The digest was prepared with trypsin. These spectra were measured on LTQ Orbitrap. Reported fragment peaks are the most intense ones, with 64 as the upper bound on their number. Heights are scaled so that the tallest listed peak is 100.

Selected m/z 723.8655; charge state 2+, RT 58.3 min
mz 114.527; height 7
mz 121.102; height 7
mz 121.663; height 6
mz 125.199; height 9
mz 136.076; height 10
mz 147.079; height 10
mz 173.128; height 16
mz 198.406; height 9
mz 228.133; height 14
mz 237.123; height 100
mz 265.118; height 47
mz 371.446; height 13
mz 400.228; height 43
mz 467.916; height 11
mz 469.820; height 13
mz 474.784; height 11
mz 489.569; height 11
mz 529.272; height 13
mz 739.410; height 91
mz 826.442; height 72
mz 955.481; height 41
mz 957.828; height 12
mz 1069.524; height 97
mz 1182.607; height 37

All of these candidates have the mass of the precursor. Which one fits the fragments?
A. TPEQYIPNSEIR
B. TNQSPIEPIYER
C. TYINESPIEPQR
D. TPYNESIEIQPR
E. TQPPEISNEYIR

Final answer: C, TYINESPIEPQR. Looking at matched b and y ions, we get 0 for A, 0 for B, 8 for C, 1 for D and 0 for E.

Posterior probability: 0.99
Fragment annotation: 136.08 immonium Y | 228.13 int. IN | 237.12 a2 | 265.12 b2 | 400.23 y3 | 529.27 y4 | 739.41 y6 | 826.44 y7 | 955.48 y8 | 1069.52 y9 | 1182.61 y10